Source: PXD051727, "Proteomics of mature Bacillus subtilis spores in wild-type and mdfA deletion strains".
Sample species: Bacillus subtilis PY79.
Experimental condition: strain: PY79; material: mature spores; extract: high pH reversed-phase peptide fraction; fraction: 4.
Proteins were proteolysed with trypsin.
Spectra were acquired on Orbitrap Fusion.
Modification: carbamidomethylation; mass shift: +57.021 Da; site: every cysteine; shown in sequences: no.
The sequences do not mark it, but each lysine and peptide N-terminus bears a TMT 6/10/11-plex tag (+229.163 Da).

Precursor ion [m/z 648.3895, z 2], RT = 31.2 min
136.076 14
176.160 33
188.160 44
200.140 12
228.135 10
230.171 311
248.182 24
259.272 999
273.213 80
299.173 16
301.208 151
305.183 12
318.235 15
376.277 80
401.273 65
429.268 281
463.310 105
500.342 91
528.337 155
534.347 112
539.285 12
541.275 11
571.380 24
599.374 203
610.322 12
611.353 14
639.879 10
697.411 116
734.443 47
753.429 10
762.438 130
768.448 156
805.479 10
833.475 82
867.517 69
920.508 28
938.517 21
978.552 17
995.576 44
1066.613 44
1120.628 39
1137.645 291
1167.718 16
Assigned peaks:
376.277: y1
463.310: y2
534.347: y3
697.411: y4
768.448: y5
867.517: y6
995.576: y7
301.208: b1
429.268: b2
528.337: b3
599.374: b4
762.438: b5
833.475: b6
920.508: b7
978.552: y7-NH3
273.213: a1
401.273: a2
500.342: a3
571.380: a4
734.443: a5
805.479: a6
639.879: precursor-NH3²⁺
200.140: int(QV-CO)
228.135: int(QV)
299.173: int(QVA)
136.076: imm(Y)
230.171: cleaved tag
Best match: AQVAYASK
Posterior probability: 99%
Modified residues: only the fixed ones
Molecular formula: C53[13C]8H100N12[15N]2O16
Precursor error: -0.5 ppm
Matched intensity: 60%
Cleavages seen: 7 of 7
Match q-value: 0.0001
Protein's organism: Bacillus subtilis
Stretches of unproven order: none